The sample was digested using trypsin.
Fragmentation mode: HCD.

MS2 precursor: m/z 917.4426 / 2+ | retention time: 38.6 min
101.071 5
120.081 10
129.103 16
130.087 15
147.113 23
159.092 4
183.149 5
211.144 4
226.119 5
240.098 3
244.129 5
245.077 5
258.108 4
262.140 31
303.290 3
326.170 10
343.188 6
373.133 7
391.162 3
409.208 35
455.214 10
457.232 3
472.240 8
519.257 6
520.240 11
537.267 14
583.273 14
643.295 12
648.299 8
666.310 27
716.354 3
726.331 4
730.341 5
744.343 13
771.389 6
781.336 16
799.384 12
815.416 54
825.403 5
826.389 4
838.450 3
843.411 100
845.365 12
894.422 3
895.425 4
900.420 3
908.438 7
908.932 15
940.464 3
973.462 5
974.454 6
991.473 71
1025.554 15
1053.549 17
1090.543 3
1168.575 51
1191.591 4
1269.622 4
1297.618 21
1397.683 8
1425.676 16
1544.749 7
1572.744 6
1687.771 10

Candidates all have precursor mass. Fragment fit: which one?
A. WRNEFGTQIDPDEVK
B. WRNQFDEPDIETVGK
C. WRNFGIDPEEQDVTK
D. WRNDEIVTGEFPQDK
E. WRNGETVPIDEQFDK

Answer E: WRNGETVPIDEQFDK.

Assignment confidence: 0.95
Ion assignments:
101.071	imm Q
120.081	imm F
129.103	y1-H2O
130.087	y1-NH3
147.113	y1
159.092	imm W
183.149	internal PI-CO
211.144	internal PI
240.098	internal EQ-H2O
244.129	y2-H2O
245.077	internal DE
258.108	internal EQ
262.140	y2
326.170	internal PID
343.188	b2
373.133	internal DEQ
391.162	internal QFD
409.208	y3
455.214	internal PIDE
457.232	b3
519.257	y4-H2O
520.240	y4-NH3
537.267	y4
583.273	internal PIDEQ
643.295	b5
648.299	y5-H2O
666.310	y5
726.331	b6-H2O
730.341	internal PIDEQF
744.343	b6
781.336	y6
815.416	a7
825.403	b7-H2O
826.389	b7-NH3
843.411	b7
894.422	y7
908.438	precursor-H2O++
908.932	precursor-NH3++
940.464	b8
973.462	y8-H2O
974.454	y8-NH3
991.473	y8
1025.554	a9
1053.549	b9
1090.543	y9
1168.575	b10
1191.591	y10
1269.622	a11
1297.618	b11
1397.683	a12
1425.676	b12
1544.749	a13
1572.744	b13
1687.771	b14